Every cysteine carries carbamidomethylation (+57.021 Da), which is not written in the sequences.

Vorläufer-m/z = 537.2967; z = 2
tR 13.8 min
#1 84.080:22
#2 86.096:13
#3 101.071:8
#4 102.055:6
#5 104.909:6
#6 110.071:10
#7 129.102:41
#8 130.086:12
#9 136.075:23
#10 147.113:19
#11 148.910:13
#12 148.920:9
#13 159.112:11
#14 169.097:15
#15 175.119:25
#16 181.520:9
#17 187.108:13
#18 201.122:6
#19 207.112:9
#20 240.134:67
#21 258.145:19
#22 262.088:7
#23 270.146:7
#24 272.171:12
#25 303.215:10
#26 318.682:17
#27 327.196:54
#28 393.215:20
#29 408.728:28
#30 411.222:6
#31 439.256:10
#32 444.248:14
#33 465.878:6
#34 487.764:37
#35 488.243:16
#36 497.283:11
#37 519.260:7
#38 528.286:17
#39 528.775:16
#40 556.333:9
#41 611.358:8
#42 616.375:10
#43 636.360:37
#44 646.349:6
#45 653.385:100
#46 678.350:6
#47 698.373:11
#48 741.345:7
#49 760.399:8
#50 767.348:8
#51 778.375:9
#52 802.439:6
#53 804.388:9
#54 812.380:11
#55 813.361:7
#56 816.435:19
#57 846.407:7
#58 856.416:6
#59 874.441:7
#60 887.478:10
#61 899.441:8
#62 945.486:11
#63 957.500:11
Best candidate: VSAYPAGRPR
ID confidence: 99%
Also possible: none
Modified residues: none
Elemental formula: C47H76N16O13
Theoretical neutral mass: 1072.5778 Da
Error: +1.0 ppm
Share of listed intensity explained: 53%
Cleavages seen: 7 of 9
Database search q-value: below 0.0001
Protein match: Thioredoxin domain-containing protein (TGME49_258826, S8F409)
Location: 271-280
Taxon: Toxoplasma gondii
Order not fixed by the main ion series: A6-R8
Interpreted peaks: imm(Y) at 136.08 | a2 at 159.11 | b2-18 at 169.10 | y1 at 175.12 | b2 at 187.11 | b3-18 at 240.13 | b3 at 258.15 | y2 at 272.17 | y6-17(2+) at 318.68 | y6(2+) at 327.20 | y7(2+) at 408.73 | y8(2+) at 444.25 | y9(2+) at 487.76 | precursor-18(2+) at 528.29 | y5 at 556.33 | y6-17 at 636.36 | y6 at 653.39 | y8 at 887.48 | y9-17 at 957.50

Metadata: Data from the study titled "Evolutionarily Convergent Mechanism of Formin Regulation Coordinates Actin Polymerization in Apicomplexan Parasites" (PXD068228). organism=Toxoplasma gondii ME49. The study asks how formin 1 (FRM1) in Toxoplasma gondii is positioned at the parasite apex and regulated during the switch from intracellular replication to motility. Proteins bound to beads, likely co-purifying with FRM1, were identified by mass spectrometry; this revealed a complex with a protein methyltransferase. Experimental condition: strain: ME49; extract: in-gel tryptic digest. The proteins had been digested by trypsin. Measured on Orbitrap Eclipse.